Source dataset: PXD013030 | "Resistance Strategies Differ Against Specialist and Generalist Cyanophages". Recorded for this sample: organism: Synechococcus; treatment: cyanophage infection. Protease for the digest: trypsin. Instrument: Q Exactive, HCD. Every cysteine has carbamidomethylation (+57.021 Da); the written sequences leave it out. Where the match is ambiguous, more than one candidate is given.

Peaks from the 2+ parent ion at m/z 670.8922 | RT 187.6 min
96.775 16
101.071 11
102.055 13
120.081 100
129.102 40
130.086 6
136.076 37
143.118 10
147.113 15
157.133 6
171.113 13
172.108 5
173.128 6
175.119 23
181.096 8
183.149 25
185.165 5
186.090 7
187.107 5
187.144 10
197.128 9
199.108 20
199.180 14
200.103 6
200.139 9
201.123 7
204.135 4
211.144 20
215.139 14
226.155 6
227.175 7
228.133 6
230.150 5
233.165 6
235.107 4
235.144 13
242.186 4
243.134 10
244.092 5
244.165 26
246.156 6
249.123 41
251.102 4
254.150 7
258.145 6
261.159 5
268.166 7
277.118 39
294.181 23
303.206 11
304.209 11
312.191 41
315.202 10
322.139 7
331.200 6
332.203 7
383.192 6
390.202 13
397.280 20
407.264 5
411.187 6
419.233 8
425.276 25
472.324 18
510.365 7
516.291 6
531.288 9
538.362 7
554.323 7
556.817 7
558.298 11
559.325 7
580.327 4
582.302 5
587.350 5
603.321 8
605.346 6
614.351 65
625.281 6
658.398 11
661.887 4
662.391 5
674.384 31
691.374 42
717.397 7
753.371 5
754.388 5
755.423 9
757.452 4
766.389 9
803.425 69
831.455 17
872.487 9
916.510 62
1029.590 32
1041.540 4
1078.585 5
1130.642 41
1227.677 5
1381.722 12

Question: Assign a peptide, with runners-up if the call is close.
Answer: LPTLLESDLLAR [very high]

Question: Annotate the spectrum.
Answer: y7 803.425, y11++ 614.351, y8 916.510, b3 312.191, y10 1130.642, y9 1029.590, y6 674.384, a2 183.149, b4 425.276, y1 175.119, b3-H2O 294.181, b2 211.144, a4 397.280, y4 472.324, imm. E 102.055, b5 538.362, a5 510.365, y10-H2O++ 556.817, y11-H2O++ 605.346, y2 246.156, y5 587.350, b4-H2O 407.264, precursor-H2O++ M+1 662.391, precursor-H2O++ 661.887
Further peaks fit a co-eluting peptide: FELIKPPTDVDVVMIAPK (3+), giving y1 147.113, y2 244.165, b2 277.118, y3 315.202, b3 390.202, y5 559.325, y6 658.398, y8 872.487